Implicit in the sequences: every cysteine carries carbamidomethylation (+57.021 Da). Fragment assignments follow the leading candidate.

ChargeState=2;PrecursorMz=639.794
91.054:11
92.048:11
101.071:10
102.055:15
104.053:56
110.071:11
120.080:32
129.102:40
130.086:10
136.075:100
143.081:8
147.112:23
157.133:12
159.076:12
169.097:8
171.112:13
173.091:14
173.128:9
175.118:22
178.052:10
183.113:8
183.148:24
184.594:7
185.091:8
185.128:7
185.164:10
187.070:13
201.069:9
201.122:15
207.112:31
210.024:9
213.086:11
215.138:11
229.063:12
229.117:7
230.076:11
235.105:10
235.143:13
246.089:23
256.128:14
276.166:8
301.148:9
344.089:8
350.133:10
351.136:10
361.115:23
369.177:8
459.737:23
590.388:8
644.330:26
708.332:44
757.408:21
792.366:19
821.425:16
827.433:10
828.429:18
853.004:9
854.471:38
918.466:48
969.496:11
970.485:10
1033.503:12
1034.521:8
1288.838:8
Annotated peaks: imm. M = 104.053, y1 = 175.118, b2-NH3 = 229.063, b2 = 246.089, y2 = 276.166, b3-NH3 = 344.089, b3 = 361.115, y8++ = 459.737, y6-CH4SO = 644.330, y6 = 708.332, y7 = 821.425, y8-CH4SO = 854.471, y8 = 918.466, y9-CH4SO = 969.496, y9 = 1033.503
Match: MNDPIGDM(+15.99)LTR, probability 90% or MNDPLGDM(+15.99)LTR, probability 10%
Mass alone cannot separate the I and L versions.
Formula: C51H87N15O19S2 | Theoretical neutral mass: 1277.5744 Da | Explained intensity: 34% | Cleavages seen: 6 of 10 | Order not shown by the fragments: M1-N2, G6-L9

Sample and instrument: Metaproteomics of free-living bacterioplankton (0.2–3 µm) during a North Sea spring phytoplankton bloom, sampled at 7 am and 9 pm on three consecutive days to resolve semi-diurnal changes, plus single morning samples six days before and four days after to capture longer-term changes. Each filter was analysed in replicate by gel fractionation LC-MS/MS. Recorded for this sample: organism: bacterioplankton community (unclassified bacteria); material: seawater, 0.2-3 µm filter fraction (free-living bacteria); setting: coastal North Sea, 1 m depth, spring phytoplankton bloom; time: sampling day 7; time of day: 9 pm (late); fraction: gel slice 19. The digestion used trypsin. Instrument: Q Exactive; fragmentation: HCD.